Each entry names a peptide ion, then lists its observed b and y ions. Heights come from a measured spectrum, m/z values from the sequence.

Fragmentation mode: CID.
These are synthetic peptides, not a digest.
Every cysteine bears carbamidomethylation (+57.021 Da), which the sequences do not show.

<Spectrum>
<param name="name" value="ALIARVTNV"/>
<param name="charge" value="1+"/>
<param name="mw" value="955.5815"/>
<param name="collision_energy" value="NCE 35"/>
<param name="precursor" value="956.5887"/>
<masses>298.213 369.250 525.351 588.346 624.419 659.383 725.467 772.468 839.510</masses>
<heights>11 11 54 7 11 14 14 4 100</heights>
<ion>"b3" "b4" "b5" "y5" "b6" "y6" "b7" "y7" "b8"</ion>
</Spectrum>

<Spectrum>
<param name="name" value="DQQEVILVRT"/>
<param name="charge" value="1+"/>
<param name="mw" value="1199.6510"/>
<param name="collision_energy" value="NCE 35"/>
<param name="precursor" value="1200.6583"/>
<masses>501.194 600.262 601.403 700.472 713.346 826.430 829.514 925.499 957.573 1081.600 1085.631</masses>
<heights>3 4 1 13 4 4 2 2 3 14 100</heights>
<ion>"b4" "b5" "y5" "y6" "b6" "b7" "y7" "b8" "y8" "b9" "y9"</ion>
</Spectrum>

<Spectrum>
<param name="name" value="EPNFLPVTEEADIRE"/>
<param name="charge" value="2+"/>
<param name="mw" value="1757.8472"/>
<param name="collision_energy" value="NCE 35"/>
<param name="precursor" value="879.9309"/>
<masses>304.162 417.246 488.214 532.273 579.786 601.298 603.310 636.328 698.351 732.352 766.883 797.419 806.404 815.410 861.395 962.443 1061.511 1158.564 1271.648 1342.616 1418.716 1455.700</masses>
<heights>7 7 1 5 2 7 2 2 2 4 5 4 3 2 11 10 3 100 9 3 1 1</heights>
<ion>"y2" "y3" "b4" "y4" "y10(2+)" "b5" "y5" "y11(2+)" "b6" "y6" "y13(2+)" "b7" "b14(2+)" "y14(2+)" "y7" "y8" "y9" "y10" "y11" "b12" "y12" "b13"</ion>
</Spectrum>

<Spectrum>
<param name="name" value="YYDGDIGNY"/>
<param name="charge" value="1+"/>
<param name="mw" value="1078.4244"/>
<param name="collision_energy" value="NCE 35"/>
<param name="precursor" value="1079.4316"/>
<masses>327.134 353.146 442.161 466.230 499.182 581.257 614.209 638.278 727.293 753.305 784.315 898.358 916.368</masses>
<heights>5 4 12 20 7 3 44 12 100 26 40 87 8</heights>
<ion>"b2" "y3" "b3" "y4" "b4" "y5" "b5" "y6" "b6" "y7" "b7" "b8" "y8"</ion>
</Spectrum>

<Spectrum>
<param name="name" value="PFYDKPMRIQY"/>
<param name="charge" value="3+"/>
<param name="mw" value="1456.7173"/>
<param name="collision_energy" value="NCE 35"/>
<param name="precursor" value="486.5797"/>
<masses>182.081 245.128 374.687 404.213 408.192 468.260 518.258 523.219 525.774 574.800 579.325 607.305 638.829 651.314 680.840 710.365 807.418</masses>
<heights>15 12 2 24 4 22 3 10 7 2 3 79 86 4 100 4 19</heights>
<ion>"y1" "b2" "b6(2+)" "y6(2+)" "b3" "y7(2+)" "b8(2+)" "b4" "y8(2+)" "b9(2+)" "y4" "y9(2+)" "b10(2+)" "b5" "y10(2+)" "y5" "y6"</ion>
</Spectrum>

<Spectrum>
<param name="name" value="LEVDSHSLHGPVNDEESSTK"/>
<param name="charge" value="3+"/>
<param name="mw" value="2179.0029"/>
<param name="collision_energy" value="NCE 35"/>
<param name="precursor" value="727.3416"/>
<masses>243.134 248.160 335.193 342.202 422.225 455.193 457.229 504.728 509.751 538.262 544.261 551.267 553.254 581.765 586.788 636.323 650.294 680.310 681.320 693.344 706.836 750.857 768.352 795.337 815.379 818.882 862.398 879.900 881.436 909.380 919.911 923.416 969.445 1008.448 1017.456 1018.495 1033.967 1075.517 1105.501 1162.522 1299.581</masses>
<heights>8 1 2 2 6 4 3 1 6 7 1 3 7 19 1 10 11 10 7 7 8 14 2 5 4 14 31 9 5 14 47 1 100 5 2 14 11 3 8 13 2</heights>
<ion>"b2" "y2" "y3" "b3" "y4" "y8(2+)" "b4" "y9(2+)" "b9(2+)" "b10(2+)" "b5" "y5" "y10(2+)" "y11(2+)" "b11(2+)" "b12(2+)" "y12(2+)" "y6" "b6" "b13(2+)" "y13(2+)" "b14(2+)" "b7" "y7" "b15(2+)" "y15(2+)" "y16(2+)" "b16(2+)" "b8" "y8" "y17(2+)" "b17(2+)" "y18(2+)" "y9" "b19(2+)" "b9" "y19(2+)" "b10" "y10" "y11" "y12"</ion>
</Spectrum>

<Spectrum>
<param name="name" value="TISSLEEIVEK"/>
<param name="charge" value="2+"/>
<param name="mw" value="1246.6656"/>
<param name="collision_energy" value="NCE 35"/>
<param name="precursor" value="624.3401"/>
<masses>215.139 276.155 302.171 375.224 488.308 502.287 517.274 573.816 617.350 746.393 760.372 859.477 873.456 946.509 972.525 1033.541 1101.567</masses>
<heights>15 3 3 6 4 3 5 1 6 21 2 6 3 10 2 100 2</heights>
<ion>"b2" "y2" "b3" "y3" "y4" "b5" "y9(2+)" "y10(2+)" "y5" "y6" "b7" "y7" "b8" "y8" "b9" "y9" "b10"</ion>
</Spectrum>

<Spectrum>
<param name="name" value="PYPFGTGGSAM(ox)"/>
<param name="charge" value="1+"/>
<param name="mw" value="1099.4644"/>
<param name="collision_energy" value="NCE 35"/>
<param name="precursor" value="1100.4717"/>
<masses>438.165 539.213 562.266 596.234 663.314 743.303 777.357 840.356 864.389 935.426 1003.419</masses>
<heights>2 2 2 8 4 2 3 100 3 13 5</heights>
<ion>"y5" "y6" "b5" "y7" "b6" "y8" "b8" "y9" "b9" "b10" "y10"</ion>
</Spectrum>

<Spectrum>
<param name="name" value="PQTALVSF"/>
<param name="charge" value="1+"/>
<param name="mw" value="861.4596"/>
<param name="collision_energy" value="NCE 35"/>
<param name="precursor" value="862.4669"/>
<masses>327.166 352.187 398.203 465.271 511.287 536.308 610.356 637.356 697.388 765.414</masses>
<heights>15 2 12 1 34 2 100 2 85 2</heights>
<ion>"b3" "y3" "b4" "y4" "b5" "y5" "b6" "y6" "b7" "y7"</ion>
</Spectrum>

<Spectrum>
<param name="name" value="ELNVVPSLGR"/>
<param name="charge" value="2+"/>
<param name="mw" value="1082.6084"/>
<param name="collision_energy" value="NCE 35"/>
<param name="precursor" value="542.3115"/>
<masses>232.140 243.134 345.224 357.177 421.248 432.257 456.245 529.309 555.314 628.378 652.366 727.446 739.398 841.489 852.483 909.504</masses>
<heights>6 2 1 4 3 2 17 100 23 39 1 6 3 10 5 1</heights>
<ion>"y2" "b2" "y3" "b3" "y8(2+)" "y4" "b4" "y5" "b5" "y6" "b6" "y7" "b7" "y8" "b8" "b9"</ion>
</Spectrum>

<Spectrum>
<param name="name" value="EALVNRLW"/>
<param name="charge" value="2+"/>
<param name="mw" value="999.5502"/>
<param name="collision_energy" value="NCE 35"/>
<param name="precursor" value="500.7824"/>
<masses>201.087 205.097 314.171 318.181 342.195 344.200 398.737 400.742 413.239 436.261 474.282 527.282 588.325 683.383 687.394 796.468 800.478</masses>
<heights>8 51 11 15 2 8 6 17 11 4 28 2 100 6 35 32 11</heights>
<ion>"b2" "y1" "b3" "y2" "b6(2+)" "y5(2+)" "b7(2+)" "y6(2+)" "b4" "y7(2+)" "y3" "b5" "y4" "b6" "y5" "b7" "y6"</ion>
</Spectrum>

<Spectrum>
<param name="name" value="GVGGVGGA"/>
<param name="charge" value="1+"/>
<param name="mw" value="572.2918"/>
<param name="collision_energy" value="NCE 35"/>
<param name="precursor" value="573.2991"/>
<masses>204.098 214.119 271.140 303.166 360.188 370.208 417.209 427.230 484.251 516.278</masses>
<heights>4 5 18 11 11 100 66 32 38 12</heights>
<ion>"y3" "b3" "b4" "y4" "y5" "b5" "y6" "b6" "b7" "y7"</ion>
</Spectrum>

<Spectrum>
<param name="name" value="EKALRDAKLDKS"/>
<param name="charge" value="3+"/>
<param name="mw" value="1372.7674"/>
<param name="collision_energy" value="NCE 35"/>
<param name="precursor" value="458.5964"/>
<masses>234.145 295.679 331.198 349.172 357.201 442.266 462.256 523.304 558.822 570.822 634.870 661.388 713.394</masses>
<heights>4 2 100 2 2 2 7 4 22 11 16 4 16</heights>
<ion>"y2" "y5(2+)" "y6(2+)" "y3" "b6(2+)" "b4" "y4" "y9(2+)" "y10(2+)" "b10(2+)" "b11(2+)" "y6" "b6"</ion>
</Spectrum>